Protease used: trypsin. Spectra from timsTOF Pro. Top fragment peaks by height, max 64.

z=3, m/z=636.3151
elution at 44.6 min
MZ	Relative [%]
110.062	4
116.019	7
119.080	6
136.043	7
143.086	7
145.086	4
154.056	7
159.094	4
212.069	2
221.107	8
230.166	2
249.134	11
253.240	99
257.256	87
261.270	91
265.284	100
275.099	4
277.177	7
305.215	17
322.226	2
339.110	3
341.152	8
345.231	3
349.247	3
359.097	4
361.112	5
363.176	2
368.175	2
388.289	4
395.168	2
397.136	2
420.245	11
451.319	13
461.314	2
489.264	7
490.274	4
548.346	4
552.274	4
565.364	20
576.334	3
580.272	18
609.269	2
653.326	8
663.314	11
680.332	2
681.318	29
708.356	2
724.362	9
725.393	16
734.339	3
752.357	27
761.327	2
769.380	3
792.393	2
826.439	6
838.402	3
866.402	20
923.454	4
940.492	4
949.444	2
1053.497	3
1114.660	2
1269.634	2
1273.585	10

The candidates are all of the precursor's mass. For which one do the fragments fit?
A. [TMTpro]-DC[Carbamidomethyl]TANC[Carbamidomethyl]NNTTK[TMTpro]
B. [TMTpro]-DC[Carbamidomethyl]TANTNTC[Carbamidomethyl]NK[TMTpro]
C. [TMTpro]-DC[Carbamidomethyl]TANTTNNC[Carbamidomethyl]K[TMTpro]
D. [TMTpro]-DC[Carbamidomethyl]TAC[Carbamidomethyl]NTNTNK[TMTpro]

B, i.e. [TMTpro]-DC[Carbamidomethyl]TANTNTC[Carbamidomethyl]NK[TMTpro]. How many b and y ions does each candidate match? 6 for A, 10 for B, 8 for C and 6 for D.

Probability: 0.99
Fragment annotation:
* 305.215 = intact tag
* 420.245 = b_1
* 451.319 = y_1
* 552.274 = a_2
* 565.364 = y_2
* 580.272 = b_2
* 653.326 = a_3
* 663.314 = b_3-18
* 681.318 = b_3
* 708.356 = y_3-17
* 724.362 = a_4
* 725.393 = y_3
* 734.339 = b_4-18
* 752.357 = b_4
* 826.439 = y_4
* 838.402 = a_5
* 866.402 = b_5
* 923.454 = y_5-17
* 940.492 = y_5
* 949.444 = b_6-18